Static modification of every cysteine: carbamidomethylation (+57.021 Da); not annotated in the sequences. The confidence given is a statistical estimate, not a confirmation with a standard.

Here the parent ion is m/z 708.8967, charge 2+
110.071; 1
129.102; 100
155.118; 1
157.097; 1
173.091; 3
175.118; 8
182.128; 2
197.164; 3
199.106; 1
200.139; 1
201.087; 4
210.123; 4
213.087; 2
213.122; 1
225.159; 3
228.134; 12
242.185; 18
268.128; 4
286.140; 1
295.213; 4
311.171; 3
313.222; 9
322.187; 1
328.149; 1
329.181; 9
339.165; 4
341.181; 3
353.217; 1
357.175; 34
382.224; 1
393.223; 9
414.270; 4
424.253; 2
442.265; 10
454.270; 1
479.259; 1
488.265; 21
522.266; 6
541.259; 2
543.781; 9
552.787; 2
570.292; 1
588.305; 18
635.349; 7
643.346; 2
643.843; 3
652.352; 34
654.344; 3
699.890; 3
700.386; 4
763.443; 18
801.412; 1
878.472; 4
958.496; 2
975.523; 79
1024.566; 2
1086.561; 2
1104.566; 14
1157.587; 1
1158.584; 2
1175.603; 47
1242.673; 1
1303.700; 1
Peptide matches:
1. IKAEPDKIEAFR	99%
Formula: C64H105N17O19
Calculated mass: 1415.7773 Da
Mass error: +1.1 ppm
Share of listed intensity explained: 68%
Protein match: Phosphoglycerate kinase 2 (PGK2, P07205)
Taxon: Homo sapiens
Precursor neutral mass: 1415.779 Da
Order not shown by the fragments: none
Peak assignments:
175.118	y1
322.187	y2
393.223	y3
522.266	y4
635.349	y5
763.443	y6
382.224	y6 2+
878.472	y7
975.523	y8
488.265	y8 2+
1104.566	y9
552.787	y9 2+
1175.603	y10
588.305	y10 2+
1303.700	y11
652.352	y11 2+
242.185	b2
313.222	b3
442.265	b4
654.344	b6
1024.566	b9
1242.673	b11
958.496	y8-NH3
479.259	y8-H2O 2+
1086.561	y9-H2O
543.781	y9-H2O 2+
1157.587	y10-H2O
1158.584	y10-NH3
643.346	y11-H2O 2+
643.843	y11-NH3 2+
225.159	b2-NH3
295.213	b3-H2O
424.253	b4-H2O
414.270	a4
699.890	precursor-H2O 2+
700.386	precursor-NH3 2+
173.091	int. AE-CO
200.139	int. KA
201.087	int. AE
213.087	int. PD
311.171	int. KAE-H2O
329.181	int. KAE
341.181	int. PDK

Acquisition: The sample is from Homo sapiens. Recorded for this sample: material: ejaculated spermatozoa. Peptides were produced with trypsin as the protease. Fragmented using HCD.